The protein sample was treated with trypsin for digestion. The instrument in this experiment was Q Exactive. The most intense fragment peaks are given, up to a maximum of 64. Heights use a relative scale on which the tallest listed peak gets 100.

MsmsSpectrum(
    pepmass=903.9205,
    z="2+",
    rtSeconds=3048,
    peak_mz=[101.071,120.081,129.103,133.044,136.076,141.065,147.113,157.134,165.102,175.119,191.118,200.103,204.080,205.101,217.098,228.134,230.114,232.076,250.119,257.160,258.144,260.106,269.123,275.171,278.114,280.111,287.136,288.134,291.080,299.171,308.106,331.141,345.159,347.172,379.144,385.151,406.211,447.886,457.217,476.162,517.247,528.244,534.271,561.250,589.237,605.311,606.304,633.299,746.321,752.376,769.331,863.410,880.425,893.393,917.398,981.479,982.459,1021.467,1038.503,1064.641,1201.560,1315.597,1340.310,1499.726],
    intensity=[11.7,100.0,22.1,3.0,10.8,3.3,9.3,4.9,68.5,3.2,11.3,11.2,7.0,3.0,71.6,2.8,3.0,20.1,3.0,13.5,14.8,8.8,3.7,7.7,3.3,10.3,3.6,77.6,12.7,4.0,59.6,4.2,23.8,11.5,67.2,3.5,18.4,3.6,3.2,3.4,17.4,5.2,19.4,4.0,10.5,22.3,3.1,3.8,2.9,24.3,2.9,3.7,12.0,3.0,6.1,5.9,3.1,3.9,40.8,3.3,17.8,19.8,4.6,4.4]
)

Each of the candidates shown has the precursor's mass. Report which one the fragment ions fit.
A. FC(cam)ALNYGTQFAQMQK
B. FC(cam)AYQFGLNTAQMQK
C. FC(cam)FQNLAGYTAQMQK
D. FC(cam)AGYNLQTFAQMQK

A
Matched b and y ion counts: 15 for A, 8 for B, 7 for C and 10 for D.

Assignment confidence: 99%
Peaks accounted for: 147.113: y1 +K, 275.171: y2 +Q, 406.211: y3 +M, 534.271: y4 +Q, 605.311: y5 +A, 752.376: y6 +F, 880.425: y7 +Q, 981.479: y8 +T, 1038.503: y9 +G, 1201.560: y10 +Y, 1315.597: y11 +N, 1499.726: y13 +AL, 308.106: b2 +FC(cam), 379.144: b3 +A, 769.331: b6 +LNY, 129.103: y1-18, 257.160: y2-18, 258.144: y2-17, 517.247: y4-17, 863.410: y7-17, 1021.467: y9-17, 589.237: b5-17, 280.111: a2, 200.103: AQ internal, 204.080: C(cam)A-28 internal, 228.134: LN internal, 230.114: TQ internal, 232.076: C(cam)A internal, 250.119: NY-28 internal, 260.106: QM internal, 269.123: GTQ-18 internal, 278.114: NY internal, 287.136: GTQ internal, 299.171: ALN internal, 331.141: AQM internal, 345.159: C(cam)AL internal, 347.172: QFA internal, 101.071: Q immonium, 120.081: F immonium, 133.044: C(cam) immonium, 136.076: Y immonium